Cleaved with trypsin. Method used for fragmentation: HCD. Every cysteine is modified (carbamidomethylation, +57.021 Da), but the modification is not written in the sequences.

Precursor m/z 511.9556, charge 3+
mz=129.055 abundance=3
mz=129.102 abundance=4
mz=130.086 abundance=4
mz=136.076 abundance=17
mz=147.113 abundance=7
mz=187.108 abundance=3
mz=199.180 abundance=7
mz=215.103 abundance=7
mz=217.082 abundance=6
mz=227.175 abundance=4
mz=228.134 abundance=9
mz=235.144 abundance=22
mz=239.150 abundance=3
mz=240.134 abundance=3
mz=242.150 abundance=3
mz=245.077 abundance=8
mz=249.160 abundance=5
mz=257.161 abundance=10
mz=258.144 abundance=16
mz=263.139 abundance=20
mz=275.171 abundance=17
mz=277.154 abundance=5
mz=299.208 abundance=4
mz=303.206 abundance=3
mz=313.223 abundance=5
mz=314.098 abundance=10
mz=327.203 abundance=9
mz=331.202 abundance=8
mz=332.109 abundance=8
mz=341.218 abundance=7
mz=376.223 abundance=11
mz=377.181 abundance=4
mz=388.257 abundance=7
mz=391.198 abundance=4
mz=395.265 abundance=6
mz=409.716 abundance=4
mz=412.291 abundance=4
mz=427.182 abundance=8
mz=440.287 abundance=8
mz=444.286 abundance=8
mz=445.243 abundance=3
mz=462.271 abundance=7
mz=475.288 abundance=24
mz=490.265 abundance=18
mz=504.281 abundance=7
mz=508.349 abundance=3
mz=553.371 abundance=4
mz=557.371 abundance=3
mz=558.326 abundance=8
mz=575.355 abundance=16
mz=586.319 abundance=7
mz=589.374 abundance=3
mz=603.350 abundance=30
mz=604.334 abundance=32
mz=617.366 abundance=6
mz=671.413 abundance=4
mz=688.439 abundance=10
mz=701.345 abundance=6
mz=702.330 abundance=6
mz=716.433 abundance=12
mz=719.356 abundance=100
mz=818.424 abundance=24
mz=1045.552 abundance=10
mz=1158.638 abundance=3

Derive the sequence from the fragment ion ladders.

The neutral mass is 1532.845 Da for the 3+ precursor at m/z 511.9556.

y ladder, read from the C-terminal end, beginning with water plus a proton (19.018):
y1 147.113: +128.095 = K
y2 275.171: +128.058 = Q
y3 388.257: +113.086 = L/I
y4 475.288: +87.031 = S
y5 604.334: +129.046 = E
y6 719.356: +115.022 = D
y7 818.424: +99.068 = V
y 1045.552: +227.128 = a gap (could be A + R, or L/I + N, or Q + V, in either order)
y 1158.638: +113.086 = L/I
From the last y ion up to MH+: 375.21 = an unassigned stretch

b series, read from the N-terminus, starting from a proton (1.007):
b2 263.139: +262.132 = a gap (could be V + Y, in either order)
b3 376.223: +113.084 = L/I
b 603.350: +227.127 = a gap (could be A + R, or L/I + N, or Q + V, in either order)
b 716.433: +113.083 = L/I

The complement of y 1045.552 lies 114.04 from b 603.350: maybe N, or G + G

What the steps support is {262.132}LL{114.04}LVDESLQK; they leave the rest open. Each L may be isoleucine.

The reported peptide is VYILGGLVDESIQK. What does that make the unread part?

262.132 = VY (calculated 262.132)
114.04 = GG (calculated 114.043)
The whole peptide comes to 1532.845 Da, against 1532.845 measured.

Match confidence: 99%
Annotated peaks: 129.102 is y1-H2O, 130.086 is y1-NH3, 136.076 is immonium Y, 147.113 is y1, 187.108 is internal-VD-CO, 199.180 is internal-IL-CO, 215.103 is internal-VD, 217.082 is internal-ES, 227.175 is internal-IL, 228.134 is internal-LGG, 235.144 is a2, 242.150 is internal-IQ, 245.077 is internal-DE, 249.160 is internal-YI-CO, 257.161 is y2-H2O, 258.144 is y2-NH3, 263.139 is b2, 275.171 is y2, 277.154 is internal-YI, 314.098 is internal-DES-H2O, 327.203 is internal-GGLV, 332.109 is internal-DES, 341.218 is internal-ILGG, 376.223 is b3, 388.257 is y3, 409.716 is y7++, 475.288 is y4, 575.355 is a6, 586.319 is y5-H2O, 603.350 is b6, 604.334 is y5, 688.439 is a7, 701.345 is y6-H2O, 702.330 is y6-NH3, 716.433 is b7, 719.356 is y6, 818.424 is y7, 1045.552 is y10, 1158.638 is y11